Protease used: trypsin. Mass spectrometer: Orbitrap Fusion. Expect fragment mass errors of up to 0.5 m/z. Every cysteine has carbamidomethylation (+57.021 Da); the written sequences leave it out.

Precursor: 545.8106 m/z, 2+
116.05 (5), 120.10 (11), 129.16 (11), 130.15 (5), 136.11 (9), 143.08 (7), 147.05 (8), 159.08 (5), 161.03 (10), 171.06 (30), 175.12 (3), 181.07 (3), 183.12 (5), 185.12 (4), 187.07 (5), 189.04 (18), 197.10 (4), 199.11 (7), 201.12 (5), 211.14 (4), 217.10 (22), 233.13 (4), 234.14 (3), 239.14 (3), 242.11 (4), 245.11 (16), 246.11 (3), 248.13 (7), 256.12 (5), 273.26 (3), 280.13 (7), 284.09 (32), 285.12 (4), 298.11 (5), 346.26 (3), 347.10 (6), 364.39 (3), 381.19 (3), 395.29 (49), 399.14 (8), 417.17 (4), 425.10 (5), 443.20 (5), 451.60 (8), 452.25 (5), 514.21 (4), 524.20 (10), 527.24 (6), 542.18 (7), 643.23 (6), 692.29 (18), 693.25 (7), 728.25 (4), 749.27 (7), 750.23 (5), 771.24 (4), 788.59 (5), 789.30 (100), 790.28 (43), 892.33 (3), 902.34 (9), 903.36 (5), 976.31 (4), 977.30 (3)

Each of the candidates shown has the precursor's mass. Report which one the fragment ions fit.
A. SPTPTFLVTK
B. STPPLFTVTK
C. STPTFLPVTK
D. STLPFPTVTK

Choice D (STLPFPTVTK). b and y ion matches: 4 for A, 8 for B, 6 for C and 12 for D.

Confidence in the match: 99%
Peak assignments:
147.05,y1
248.13,y2
347.10,y3
692.29,y6
789.30,y7
395.29,y7(2+)
902.34,y8
189.04,b2
399.14,b4
643.23,b6
129.16,y1-H2O
527.24,y5-H2O
171.06,b2-H2O
284.09,b3-H2O
381.19,b4-H2O
161.03,a2
120.10,immonium F
693.25,y6+i
790.28,y7+i
903.36,y8+i